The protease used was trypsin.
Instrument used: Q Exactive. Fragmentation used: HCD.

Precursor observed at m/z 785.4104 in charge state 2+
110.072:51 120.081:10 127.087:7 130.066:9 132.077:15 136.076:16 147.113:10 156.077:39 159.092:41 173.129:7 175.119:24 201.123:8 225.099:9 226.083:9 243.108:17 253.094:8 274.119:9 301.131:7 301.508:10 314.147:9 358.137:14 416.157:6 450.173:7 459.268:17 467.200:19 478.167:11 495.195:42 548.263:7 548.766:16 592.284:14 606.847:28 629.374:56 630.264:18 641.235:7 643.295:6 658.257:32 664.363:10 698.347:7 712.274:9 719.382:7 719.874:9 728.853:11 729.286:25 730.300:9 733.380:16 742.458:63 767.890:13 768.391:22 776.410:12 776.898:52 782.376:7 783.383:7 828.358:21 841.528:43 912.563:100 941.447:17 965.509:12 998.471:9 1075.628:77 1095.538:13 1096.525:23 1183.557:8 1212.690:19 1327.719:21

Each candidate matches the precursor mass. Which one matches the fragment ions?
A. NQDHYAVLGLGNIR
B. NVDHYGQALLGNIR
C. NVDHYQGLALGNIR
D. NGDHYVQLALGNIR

A fits best. How many b and y ions match? 18 for A, 4 for B, 4 for C and 4 for D.

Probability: 99%
Identified fragments:
m/z 110.072: imm H
m/z 136.076: imm Y
m/z 175.119: y1
m/z 225.099: b2-H2O
m/z 226.083: b2-NH3
m/z 243.108: b2
m/z 253.094: internal DH
m/z 301.131: internal HY
m/z 358.137: b3
m/z 416.157: internal DHY
m/z 459.268: y4
m/z 467.200: a4
m/z 478.167: b4-NH3
m/z 495.195: b4
m/z 606.847: y11++
m/z 629.374: y6
m/z 630.264: a5
m/z 641.235: b5-NH3
m/z 658.257: b5
m/z 664.363: y12++
m/z 712.274: b6-NH3
m/z 719.382: y13-H2O++
m/z 719.874: y13-NH3++
m/z 742.458: y7
m/z 776.410: p-H2O++
m/z 776.898: p-NH3++
m/z 828.358: b7
m/z 841.528: y8
m/z 912.563: y9
m/z 941.447: b8
m/z 998.471: b9
m/z 1075.628: y10
m/z 1212.690: y11
m/z 1327.719: y12